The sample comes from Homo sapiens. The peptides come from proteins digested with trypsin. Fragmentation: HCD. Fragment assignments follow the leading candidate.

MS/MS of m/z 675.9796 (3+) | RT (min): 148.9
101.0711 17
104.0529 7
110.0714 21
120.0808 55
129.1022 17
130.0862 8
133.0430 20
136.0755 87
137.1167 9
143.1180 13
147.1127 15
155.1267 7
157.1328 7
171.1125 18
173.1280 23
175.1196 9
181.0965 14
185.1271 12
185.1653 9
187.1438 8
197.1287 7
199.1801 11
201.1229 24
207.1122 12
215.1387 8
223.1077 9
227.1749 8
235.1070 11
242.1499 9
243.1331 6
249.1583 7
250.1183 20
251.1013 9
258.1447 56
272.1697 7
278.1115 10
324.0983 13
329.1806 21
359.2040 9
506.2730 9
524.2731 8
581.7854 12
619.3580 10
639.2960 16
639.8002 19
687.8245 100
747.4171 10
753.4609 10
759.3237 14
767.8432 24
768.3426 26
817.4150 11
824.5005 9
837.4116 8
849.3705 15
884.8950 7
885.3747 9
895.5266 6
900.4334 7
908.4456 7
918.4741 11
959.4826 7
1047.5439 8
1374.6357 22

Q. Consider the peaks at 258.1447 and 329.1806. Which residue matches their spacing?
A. The gap comes to 71.0359. The residue that fits is alanine (A), residue mass 71.0371.

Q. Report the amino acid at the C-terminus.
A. The residue is arginine (R).

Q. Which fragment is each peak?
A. 175.12: y1 +R | 272.17: y2 +P | 359.20: y3 +S | 506.27: y4 +F | 619.36: y5 +L | 747.42: y6 +Q | 1047.54: y8 +YH | 524.27: y8 2+ | 581.79: y9 2+ +D | 639.30: y10 2+ +N[Deamidated] | 1374.64: y11 +P | 687.82: y11 2+ | 767.84: y12 2+ +C[Carbamidomethyl] | 849.37: y13 2+ +Y | 884.90: y14 2+ +A | 258.14: b3 +SGL | 329.18: b4 +A | 759.32: y12-NH3 2+ | 143.12: GL-CO internal | 157.13: LA-CO internal | 171.11: GL internal | 185.13: LA internal | 207.11: AY-CO internal | 235.11: AY internal | 242.15: QL internal | 101.07: imm(Q) | 110.07: imm(H) | 120.08: imm(F) | 133.04: imm(C(cam)) | 136.08: imm(Y) | 639.80: y10 2+ isotope | 768.34: y12 2+ isotope

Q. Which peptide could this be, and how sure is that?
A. SGLAYC[Carbamidomethyl]PN[Deamidated]DYHQLFSPR, probability 0.99